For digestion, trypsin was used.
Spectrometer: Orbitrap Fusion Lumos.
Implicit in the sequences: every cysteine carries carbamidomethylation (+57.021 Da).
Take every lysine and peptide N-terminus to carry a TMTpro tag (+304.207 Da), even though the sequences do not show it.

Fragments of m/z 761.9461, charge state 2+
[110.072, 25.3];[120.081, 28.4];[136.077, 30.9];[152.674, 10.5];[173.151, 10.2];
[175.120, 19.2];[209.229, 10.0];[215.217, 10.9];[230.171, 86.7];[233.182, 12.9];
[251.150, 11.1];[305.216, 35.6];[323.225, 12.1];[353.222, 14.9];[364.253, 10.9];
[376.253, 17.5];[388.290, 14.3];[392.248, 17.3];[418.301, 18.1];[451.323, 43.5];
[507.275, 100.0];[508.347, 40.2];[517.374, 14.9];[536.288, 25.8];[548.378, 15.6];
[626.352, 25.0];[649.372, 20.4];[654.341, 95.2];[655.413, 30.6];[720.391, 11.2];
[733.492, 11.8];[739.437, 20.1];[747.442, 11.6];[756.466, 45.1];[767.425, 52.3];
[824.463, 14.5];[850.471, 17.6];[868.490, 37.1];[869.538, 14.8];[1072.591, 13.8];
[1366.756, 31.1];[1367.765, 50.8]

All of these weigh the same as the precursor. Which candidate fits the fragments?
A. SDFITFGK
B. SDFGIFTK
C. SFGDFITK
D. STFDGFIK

A. The counts of b and y ions that match are 10 for A, 6 for B, 2 for C and 2 for D.

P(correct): 0.99
Interpreted peaks: 120.081 F immonium; 305.216 tag ion; 364.253 a1; 392.248 b1; 451.323 y1; 507.275 b2; 508.347 y2; 626.352 a3; 654.341 b3; 655.413 y3; 739.437 y4-NH3; 756.466 y4; 767.425 b4; 850.471 b5-H2O; 868.490 b5; 869.538 y5